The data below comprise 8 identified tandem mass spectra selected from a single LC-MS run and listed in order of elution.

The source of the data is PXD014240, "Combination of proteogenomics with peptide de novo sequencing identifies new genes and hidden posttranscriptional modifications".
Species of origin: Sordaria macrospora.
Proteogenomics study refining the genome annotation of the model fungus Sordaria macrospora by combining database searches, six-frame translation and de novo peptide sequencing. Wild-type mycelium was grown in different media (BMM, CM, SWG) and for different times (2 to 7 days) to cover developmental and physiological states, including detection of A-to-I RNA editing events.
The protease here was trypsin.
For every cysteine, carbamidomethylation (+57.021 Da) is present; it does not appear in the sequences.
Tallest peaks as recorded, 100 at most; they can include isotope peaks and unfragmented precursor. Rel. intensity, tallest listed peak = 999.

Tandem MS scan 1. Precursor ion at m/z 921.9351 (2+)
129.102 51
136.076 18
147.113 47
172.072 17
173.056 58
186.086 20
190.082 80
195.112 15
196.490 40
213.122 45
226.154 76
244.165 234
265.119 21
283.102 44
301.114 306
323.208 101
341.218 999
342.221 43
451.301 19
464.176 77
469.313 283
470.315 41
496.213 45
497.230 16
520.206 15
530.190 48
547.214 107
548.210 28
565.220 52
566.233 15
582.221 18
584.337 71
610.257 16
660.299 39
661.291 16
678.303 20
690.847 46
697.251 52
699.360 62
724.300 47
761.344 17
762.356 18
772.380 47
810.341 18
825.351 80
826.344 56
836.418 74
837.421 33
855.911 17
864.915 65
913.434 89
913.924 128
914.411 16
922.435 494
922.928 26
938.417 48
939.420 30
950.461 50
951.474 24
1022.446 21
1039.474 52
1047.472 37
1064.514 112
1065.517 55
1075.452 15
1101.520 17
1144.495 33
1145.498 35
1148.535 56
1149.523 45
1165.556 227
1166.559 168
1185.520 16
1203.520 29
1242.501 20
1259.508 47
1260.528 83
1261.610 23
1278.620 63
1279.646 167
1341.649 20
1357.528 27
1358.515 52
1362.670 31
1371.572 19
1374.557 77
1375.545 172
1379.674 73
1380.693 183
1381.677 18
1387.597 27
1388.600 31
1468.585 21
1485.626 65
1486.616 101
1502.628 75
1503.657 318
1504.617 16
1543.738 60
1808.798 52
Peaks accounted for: 147.113 y1 +K, 244.165 y2 +P, 341.218 y3 +P, 469.313 y4 +K, 584.337 y5 +D, 699.360 y6 +D, 836.418 y7 +H, 950.461 y8 +N, 1064.514 y9 +N, 1165.556 y10 +T, 1278.620 y11 +L, 1379.674 y12 +T, 173.056 b2 +DG, 301.114 b3 +Q, 464.176 b4 +Y, 565.220 b5 +T, 678.303 b6 +L, 1144.495 b10, 1259.508 b11 +D, 1374.557 b12 +D, 1502.628 b13 +K, 129.102 y1-H2O, 226.154 y2-H2O, 323.208 y3-H2O, 451.301 y4-H2O, 1047.472 y9-NH3, 1148.535 y10-NH3, 1261.610 y11-NH3, 1362.670 y12-NH3, 855.911 y15-NH3^2+, 283.102 b3-H2O, 547.214 b5-H2O, 660.299 b6-H2O, 661.291 b6-NH3, 761.344 b7-H2O, 1242.501 b11-NH3, 1357.528 b12-NH3, 1485.626 b13-NH3, 913.434 precursor-NH3^2+, 186.086 internal GQ, 195.112 internal PP, 265.119 internal YT, 496.213 internal HDDK, 136.076 Imm-Y, 342.221 y3 isotope, 470.315 y4 isotope, 837.421 y7 isotope, 1065.517 y9 isotope, 1145.498 b10 isotope, 1166.559 y10 isotope, 1486.616 b13-NH3 isotope
Possible identities:
* DGQYTLTNNHDDKPPK (99%)
Error: +0.7 ppm | Intensity explained: 60% | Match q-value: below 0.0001 | Stretches of unproven order: D1-G2

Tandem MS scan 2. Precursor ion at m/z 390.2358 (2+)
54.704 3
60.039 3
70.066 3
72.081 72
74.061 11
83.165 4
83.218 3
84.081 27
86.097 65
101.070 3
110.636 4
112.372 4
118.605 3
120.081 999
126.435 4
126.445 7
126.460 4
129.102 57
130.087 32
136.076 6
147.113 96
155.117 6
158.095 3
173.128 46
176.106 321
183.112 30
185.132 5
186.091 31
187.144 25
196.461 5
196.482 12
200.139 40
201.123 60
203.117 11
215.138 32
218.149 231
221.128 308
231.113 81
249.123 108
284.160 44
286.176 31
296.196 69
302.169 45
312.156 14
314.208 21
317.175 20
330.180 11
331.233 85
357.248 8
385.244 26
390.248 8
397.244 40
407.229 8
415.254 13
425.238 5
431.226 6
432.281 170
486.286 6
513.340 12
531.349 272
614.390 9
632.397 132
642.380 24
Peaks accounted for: 147.113 y1 +K, 218.149 y2 +A, 331.233 y3 +I, 432.281 y4 +T, 531.349 y5 +V, 632.397 y6 +T, 249.123 b2 +FT, 129.102 y1-H2O, 130.087 y1-NH3, 200.139 y2-H2O, 201.123 y2-NH3, 314.208 y3-NH3, 415.254 y4-NH3, 513.340 y5-H2O, 614.390 y6-H2O, 231.113 b2-H2O, 330.180 b3-H2O, 431.226 b4-H2O, 221.128 a2, 187.144 internal TI-CO, 215.138 internal TI, 284.160 internal TVT-H2O, 286.176 internal TIA, 302.169 internal TVT, 385.244 internal VTIA, 72.081 Imm-V, 74.061 Imm-T, 84.081 Imm-K-NH3, 86.097 Imm-L/I, 120.081 Imm-F
Possible identities:
* FTVTIAK (99%)
Error: -2.4 ppm | Intensity explained: 81% | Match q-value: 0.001 | Stretches of unproven order: none

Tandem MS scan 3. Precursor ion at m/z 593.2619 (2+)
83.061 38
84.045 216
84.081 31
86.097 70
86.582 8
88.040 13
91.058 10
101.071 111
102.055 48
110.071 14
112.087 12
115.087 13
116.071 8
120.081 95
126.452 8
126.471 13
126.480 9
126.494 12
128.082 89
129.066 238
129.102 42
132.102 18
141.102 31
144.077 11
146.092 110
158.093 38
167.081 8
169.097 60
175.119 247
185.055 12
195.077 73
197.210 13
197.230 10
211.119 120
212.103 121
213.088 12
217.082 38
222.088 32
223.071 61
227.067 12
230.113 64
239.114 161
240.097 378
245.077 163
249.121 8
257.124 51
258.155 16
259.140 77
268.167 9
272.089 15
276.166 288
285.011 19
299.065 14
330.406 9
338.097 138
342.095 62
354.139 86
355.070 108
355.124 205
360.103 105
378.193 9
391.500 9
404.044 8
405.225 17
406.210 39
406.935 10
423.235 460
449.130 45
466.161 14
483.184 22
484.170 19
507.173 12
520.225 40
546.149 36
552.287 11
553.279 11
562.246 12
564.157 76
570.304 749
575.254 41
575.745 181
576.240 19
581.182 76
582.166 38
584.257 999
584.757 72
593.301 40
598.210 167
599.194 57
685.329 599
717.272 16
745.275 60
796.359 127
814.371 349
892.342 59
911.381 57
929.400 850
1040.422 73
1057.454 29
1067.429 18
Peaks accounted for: 175.119 y1 +R, 276.166 y2 +T, 423.235 y3 +F, 570.304 y4 +F, 685.329 y5 +D, 814.371 y6 +E, 929.400 y7 +D, 1057.454 y8 +Q, 257.124 b2 +QQ, 158.093 y1-NH3, 258.155 y2-H2O, 259.140 y2-NH3, 405.225 y3-H2O, 406.210 y3-NH3, 552.287 y4-H2O, 553.279 y4-NH3, 796.359 y6-H2O, 911.381 y7-H2O, 1040.422 y8-NH3, 520.225 y8-H2O^2+, 239.114 b2-H2O, 240.097 b2-NH3, 354.139 b3-H2O, 355.124 b3-NH3, 483.184 b4-H2O, 484.170 b4-NH3, 598.210 b5-H2O, 599.194 b5-NH3, 745.275 b6-H2O, 892.342 b7-H2O, 101.071 a1, 584.257 precursor-H2O^2+, 217.082 internal DE-CO, 227.067 internal DE-H2O, 245.077 internal DE, 249.121 internal FT, 342.095 internal DED-H2O, 360.103 internal DED, 507.173 internal DEDF, 84.045 Imm-E-H2O, 88.040 Imm-D, 102.055 Imm-E, 112.087 Imm-R-NH3, 120.081 Imm-F, 584.757 precursor-H2O^2+ isotope
Possible identities:
* QQDEDFFTR (99%)
Error: -0.5 ppm | Intensity explained: 76% | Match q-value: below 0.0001 | Stretches of unproven order: none

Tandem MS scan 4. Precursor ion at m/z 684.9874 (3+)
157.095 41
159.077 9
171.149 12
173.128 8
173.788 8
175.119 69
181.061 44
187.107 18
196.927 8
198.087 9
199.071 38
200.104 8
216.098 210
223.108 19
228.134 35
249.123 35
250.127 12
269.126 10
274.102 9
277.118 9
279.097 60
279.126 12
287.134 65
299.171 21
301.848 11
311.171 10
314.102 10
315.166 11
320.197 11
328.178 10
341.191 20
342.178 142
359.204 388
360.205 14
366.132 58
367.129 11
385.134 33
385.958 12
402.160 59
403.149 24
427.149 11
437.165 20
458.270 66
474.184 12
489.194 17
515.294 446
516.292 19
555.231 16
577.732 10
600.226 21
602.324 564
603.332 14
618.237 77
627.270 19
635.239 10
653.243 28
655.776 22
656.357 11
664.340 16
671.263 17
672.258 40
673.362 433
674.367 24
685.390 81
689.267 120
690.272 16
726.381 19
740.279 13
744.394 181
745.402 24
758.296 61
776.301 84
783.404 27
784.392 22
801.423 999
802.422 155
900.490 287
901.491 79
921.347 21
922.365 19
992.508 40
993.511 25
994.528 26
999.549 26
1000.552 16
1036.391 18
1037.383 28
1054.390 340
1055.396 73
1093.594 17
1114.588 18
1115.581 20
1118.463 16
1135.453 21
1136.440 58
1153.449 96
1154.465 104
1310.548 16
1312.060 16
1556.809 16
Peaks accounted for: 175.119 y1 +R, 359.204 y3 +PS, 458.270 y4 +V, 515.294 y5 +G, 602.324 y6 +S, 673.362 y7 +A, 744.394 y8 +A, 801.423 y9 +G, 900.490 y10 +V, 999.549 y11 +V, 1114.588 y12 +D, 216.098 b2 +SQ, 287.134 b3 +A, 402.160 b4 +D, 489.194 b5 +S, 618.237 b6 +E, 689.267 b7 +A, 776.301 b8 +S, 1054.390 b10 +YD, 1153.449 b11 +V, 341.191 y3-H2O, 342.178 y3-NH3, 328.178 y7-H2O^2+, 726.381 y8-H2O, 783.404 y9-H2O, 784.392 y9-NH3, 198.087 b2-H2O, 199.071 b2-NH3, 269.126 b3-H2O, 385.134 b4-NH3, 600.226 b6-H2O, 671.263 b7-H2O, 672.258 b7-NH3, 758.296 b8-H2O, 921.347 b9-H2O, 1036.391 b10-H2O, 1037.383 b10-NH3, 1135.453 b11-H2O, 1136.440 b11-NH3, 159.077 internal AS, 200.104 internal QA, 228.134 internal VGA, 274.102 internal ADS, 279.097 internal YD, 299.171 internal VGAA, 315.166 internal ASGV, 366.132 internal SYD, 403.149 internal ADSE, 437.165 internal ASYD, 360.205 y3 isotope, 516.292 y5 isotope, 603.332 y6 isotope, 674.367 y7 isotope, 690.272 b7 isotope, 745.402 y8 isotope, 802.422 y9 isotope, 901.491 y10 isotope, 1000.552 y11 isotope, 1055.396 b10 isotope
Possible identities:
* SQADSEASYDVVGAASGVPSR (99%)
Error: +0.4 ppm | Intensity explained: 87% | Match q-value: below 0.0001 | Stretches of unproven order: S1-Q2, P19-S20

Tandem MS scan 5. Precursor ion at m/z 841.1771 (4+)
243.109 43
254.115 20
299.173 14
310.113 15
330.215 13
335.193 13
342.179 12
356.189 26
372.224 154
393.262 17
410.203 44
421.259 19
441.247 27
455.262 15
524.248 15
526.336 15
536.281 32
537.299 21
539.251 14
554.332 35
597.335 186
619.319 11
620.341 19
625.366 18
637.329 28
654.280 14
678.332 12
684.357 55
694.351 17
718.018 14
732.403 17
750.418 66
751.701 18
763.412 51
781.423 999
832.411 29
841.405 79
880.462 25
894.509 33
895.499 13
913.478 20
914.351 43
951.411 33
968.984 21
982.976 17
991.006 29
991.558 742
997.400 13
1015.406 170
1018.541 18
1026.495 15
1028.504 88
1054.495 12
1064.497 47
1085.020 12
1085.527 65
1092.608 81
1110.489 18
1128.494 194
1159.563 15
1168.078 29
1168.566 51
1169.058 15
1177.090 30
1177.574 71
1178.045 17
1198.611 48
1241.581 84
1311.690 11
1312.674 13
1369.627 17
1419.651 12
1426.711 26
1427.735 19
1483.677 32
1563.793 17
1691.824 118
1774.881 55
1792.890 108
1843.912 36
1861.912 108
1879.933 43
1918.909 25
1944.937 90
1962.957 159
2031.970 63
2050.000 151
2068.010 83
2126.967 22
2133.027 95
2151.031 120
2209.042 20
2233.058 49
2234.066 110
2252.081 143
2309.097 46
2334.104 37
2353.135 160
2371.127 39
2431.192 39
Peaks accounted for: 372.224 y3 +PQK, 597.335 y5 +PQ, 299.173 y5^2+, 684.357 y6 +S, 781.423 y7 +P, 894.509 y8 +I, 991.558 y9 +P, 1092.608 y10 +T, 421.259 b4, 536.281 b5 +D, 637.329 b6 +T, 750.418 b7 +I, 913.478 b8 +Y, 1028.504 b9 +D, 1085.527 b10 +G, 1198.611 b11 +L, 1311.690 b12 +L, 1426.711 b13 +D, 1563.793 b14 +H, 1691.824 b16 +GA, 1792.890 b17 +T, 1879.933 b18 +S, 991.006 b19^2+ +T, 2068.010 b20 +S, 1085.020 b21^2+ +T, 2371.127 b23 +TT, 763.412 y7-H2O, 2431.192 y24-H2O, 619.319 b6-H2O, 732.403 b7-H2O, 1774.881 b17-H2O, 1861.912 b18-H2O, 1962.957 b19-H2O, 2050.000 b20-H2O, 2151.031 b21-H2O, 2252.081 b22-H2O, 2353.135 b23-H2O, 1177.090 b23-H2O^2+, 393.262 a4, 310.113 internal GHD, 410.203 internal PSPQ, 620.341 internal PIPSPQ
Possible identities:
* IIGHDTIYDGLLDHGATSTSTTTPIPSPQPQK (99%)
Error: -1.3 ppm | Intensity explained: 67% | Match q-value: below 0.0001 | Stretches of unproven order: I1-H4, G15-A16, P28-Q29, P30-K32

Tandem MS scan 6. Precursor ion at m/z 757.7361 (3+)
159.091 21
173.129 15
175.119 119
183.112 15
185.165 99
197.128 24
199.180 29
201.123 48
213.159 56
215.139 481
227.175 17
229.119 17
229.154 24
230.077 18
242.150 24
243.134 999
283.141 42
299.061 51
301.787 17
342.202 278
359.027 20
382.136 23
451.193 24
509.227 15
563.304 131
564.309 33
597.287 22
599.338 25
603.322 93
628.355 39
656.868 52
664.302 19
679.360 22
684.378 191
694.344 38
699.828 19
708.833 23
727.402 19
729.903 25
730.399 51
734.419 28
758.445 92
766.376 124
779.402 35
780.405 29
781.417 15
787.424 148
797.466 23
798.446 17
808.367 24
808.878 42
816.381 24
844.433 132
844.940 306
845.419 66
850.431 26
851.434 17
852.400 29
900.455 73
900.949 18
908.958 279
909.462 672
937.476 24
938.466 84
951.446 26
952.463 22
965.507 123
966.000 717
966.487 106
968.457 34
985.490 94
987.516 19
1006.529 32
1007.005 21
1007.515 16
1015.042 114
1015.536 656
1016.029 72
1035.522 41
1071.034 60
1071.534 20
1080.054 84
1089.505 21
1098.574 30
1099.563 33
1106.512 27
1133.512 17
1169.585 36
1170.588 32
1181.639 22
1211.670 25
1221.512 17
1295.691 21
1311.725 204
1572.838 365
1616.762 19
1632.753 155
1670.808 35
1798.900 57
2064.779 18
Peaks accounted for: 175.119 y1 +R, 684.378 y6, 797.466 y7 +L, 599.338 y10^2+ +PFR, 1311.725 y12 +GG, 729.903 y13^2+ +F, 1572.838 y14 +N, 844.433 y15^2+ +D, 908.958 y16^2+ +E, 965.507 y17^2+ +L, 1015.042 y18^2+ +V, 243.134 b2 +LE, 342.202 b3 +V, 1798.900 b16, 900.455 y16-NH3^2+, 1006.529 y18-NH3^2+, 1071.034 y19-NH3^2+, 215.139 a2, 185.165 internal VL-CO, 201.123 internal EV-CO, 213.159 internal VL, 229.119 internal EV, 230.077 internal DN, 242.150 internal QI, 1071.534 y19-NH3^2+ isotope
Possible identities:
* LEVLEDNFGGPFRLPNGQIR (99%)
Error: +2.5 ppm | Intensity explained: 43% | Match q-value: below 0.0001 | Stretches of unproven order: L1-E2, P11-R13, P15-N16, G17-I19

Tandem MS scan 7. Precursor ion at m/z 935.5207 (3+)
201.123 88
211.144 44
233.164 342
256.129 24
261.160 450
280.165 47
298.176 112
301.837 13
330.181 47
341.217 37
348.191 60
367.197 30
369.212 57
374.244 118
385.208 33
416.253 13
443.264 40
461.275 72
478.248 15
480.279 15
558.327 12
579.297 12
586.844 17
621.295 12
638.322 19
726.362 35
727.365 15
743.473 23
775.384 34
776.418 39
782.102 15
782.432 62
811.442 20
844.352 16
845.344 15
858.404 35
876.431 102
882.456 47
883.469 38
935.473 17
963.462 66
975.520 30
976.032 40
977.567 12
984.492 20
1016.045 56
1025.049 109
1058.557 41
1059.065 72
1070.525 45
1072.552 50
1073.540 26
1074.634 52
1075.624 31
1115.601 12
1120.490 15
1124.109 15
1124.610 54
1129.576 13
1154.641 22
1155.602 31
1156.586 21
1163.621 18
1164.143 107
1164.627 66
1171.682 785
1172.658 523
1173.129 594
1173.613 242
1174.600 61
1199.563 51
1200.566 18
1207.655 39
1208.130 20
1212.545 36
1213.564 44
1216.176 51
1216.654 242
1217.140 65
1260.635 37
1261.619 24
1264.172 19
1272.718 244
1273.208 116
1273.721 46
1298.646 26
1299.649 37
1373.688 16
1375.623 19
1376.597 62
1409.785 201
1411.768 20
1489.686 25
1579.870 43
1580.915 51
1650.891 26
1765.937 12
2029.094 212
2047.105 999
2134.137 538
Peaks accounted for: 743.473 y7, 977.567 y9 +SF, 1074.634 y10 +P, 1171.682 y11 +P, 1272.718 y12 +T, 1409.785 y13 +H, 1579.870 y15 +GL, 975.520 y19^2+, 2047.105 y20 +P, 2134.137 y21 +S, 1124.109 y22^2+ +L, 1172.658 y23^2+ +P, 1216.176 y24^2+ +S, 261.160 b2 +IF, 374.244 b3 +L, 461.275 b4 +S, 558.327 b5 +P, 1154.641 b11, 480.279 y9-H2O^2+, 2029.094 y20-H2O, 1059.065 y21-NH3^2+, 1115.601 y22-NH3^2+, 1163.621 y23-H2O^2+, 1164.143 y23-NH3^2+, 1264.172 y25-NH3^2+, 443.264 b4-H2O, 1207.655 b12-H2O, 1058.557 b21-NH3^2+, 233.164 a2, 201.123 internal LS, 211.144 internal PL, 280.165 internal LSP-H2O, 298.176 internal LSP, 330.181 internal FLS-H2O, 348.191 internal FLS, 385.208 internal SPLS, 1273.721 y12 isotope
Possible identities:
* IFLSPLSPGQNAGLHTPPSFASALLIR (99%)
Error: +0.6 ppm | Intensity explained: 63% | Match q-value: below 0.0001 | Stretches of unproven order: I1-F2, G9-N11, G13-L14, S19-F20, A21-R27

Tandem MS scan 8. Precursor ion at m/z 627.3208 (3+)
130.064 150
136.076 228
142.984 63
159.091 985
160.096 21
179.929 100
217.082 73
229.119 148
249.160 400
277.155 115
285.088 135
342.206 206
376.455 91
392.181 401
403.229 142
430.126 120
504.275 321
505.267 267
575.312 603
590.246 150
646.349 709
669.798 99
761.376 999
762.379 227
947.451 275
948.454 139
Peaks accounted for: 403.229 y4, 504.275 y5 +T, 575.312 y6 +A, 646.349 y7 +A, 761.376 y8 +D, 947.451 y9 +W, 277.155 b2 +YI, 392.181 b3 +D, 505.267 b4 +L, 249.160 a2, 217.082 internal SE, 229.119 internal ID, 136.076 Imm-Y, 159.091 Imm-W, 160.096 Imm-W isotope, 762.379 y8 isotope, 948.454 y9 isotope
Possible identities:
* YIDLLSEVWDAATGAQK (99%)
Error: +2.2 ppm | Intensity explained: 84% | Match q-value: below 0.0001 | Stretches of unproven order: Y1-I2, L5-V8, G14-K17